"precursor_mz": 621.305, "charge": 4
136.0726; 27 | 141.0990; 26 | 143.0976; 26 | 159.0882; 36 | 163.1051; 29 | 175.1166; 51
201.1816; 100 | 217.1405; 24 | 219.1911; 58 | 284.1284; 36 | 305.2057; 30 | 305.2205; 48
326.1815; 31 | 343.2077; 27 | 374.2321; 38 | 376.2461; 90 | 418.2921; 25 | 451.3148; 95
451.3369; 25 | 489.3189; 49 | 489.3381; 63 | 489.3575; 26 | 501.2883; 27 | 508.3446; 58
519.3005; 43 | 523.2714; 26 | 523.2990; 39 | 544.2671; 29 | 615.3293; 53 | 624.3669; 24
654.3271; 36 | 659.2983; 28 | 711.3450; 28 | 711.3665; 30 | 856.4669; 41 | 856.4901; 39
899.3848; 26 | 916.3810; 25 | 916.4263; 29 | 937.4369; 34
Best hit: (itraq8)-SMMGPELAAAFGVQEDTMHR (confidence 0.90)
Theoretical neutral mass: 2481.1757 Da
Cleavages seen: 7 of 19
Measured neutral mass: 2481.191 Da
Residues whose order the peaks leave open: S1-M3, P5-E6, L7-V13, Q14-E15, T17-H19
Explained peaks: 175.1166 [y1], 544.2671 [y4], 654.3271 [b3], 659.2983 [y5], 711.3450 [b4], 899.3848 [y7-NH3], 916.3810 [y7], 937.4369 [b6]

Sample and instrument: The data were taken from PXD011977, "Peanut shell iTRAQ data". The specimen is from Arachis hypogaea. Recorded for this sample: run type: fraction series; material: shell; extract: high-pH reversed-phase peptide fraction; itraq channels: mixed treatment conditions. The protease used was trypsin. Instrument for these spectra: TripleTOF 5600.